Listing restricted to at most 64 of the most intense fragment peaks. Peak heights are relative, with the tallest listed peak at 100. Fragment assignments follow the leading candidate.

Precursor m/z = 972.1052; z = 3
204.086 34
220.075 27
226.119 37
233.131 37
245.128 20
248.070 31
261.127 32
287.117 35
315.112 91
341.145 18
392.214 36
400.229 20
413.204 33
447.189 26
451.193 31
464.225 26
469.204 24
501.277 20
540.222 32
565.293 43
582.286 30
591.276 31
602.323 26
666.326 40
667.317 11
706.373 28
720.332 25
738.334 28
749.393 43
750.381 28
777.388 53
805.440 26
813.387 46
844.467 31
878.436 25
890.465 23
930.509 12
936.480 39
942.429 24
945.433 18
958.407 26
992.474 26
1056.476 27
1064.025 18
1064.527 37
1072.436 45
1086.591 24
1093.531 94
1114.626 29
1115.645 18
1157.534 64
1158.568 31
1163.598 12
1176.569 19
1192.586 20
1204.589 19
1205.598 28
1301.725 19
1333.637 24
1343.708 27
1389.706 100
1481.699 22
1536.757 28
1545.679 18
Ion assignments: y4 464.225; y6 666.326; y7 813.387; y8 942.429; y9 1056.476; y10 1157.534; y14 1545.679; b2 261.127; b4 447.189; b8 958.407; b9 1072.436; y4-64 400.229; y5-64 501.277; y6-64 602.323; y7-64 749.393; y8-64 878.436; y9-64 992.474; y11-64 1192.586; a2 233.131; int PTVD 413.204
Match: M(ox)LGEYQGYNPTVDSSVTNEFTTAAM(ox)R
Probability correct: 0.90
Theoretical neutral mass: 2913.2797 Da; Error: +4.8 ppm; Intensity explained: 31%; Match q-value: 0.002; Neutral mass: 2913.294 Da; Residues whose order the peaks leave open: M1-L2, G3-E4, Y5-Y8, P10-V12, D13-V16, A23-R26

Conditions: Taxonomy: Dreissena polymorpha. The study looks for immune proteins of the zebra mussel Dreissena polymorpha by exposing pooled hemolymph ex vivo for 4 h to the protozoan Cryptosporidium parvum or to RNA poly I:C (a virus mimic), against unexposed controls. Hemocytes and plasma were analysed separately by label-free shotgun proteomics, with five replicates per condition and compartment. Digestion of the proteins employed trypsin. The instrument used was Q Exactive HF.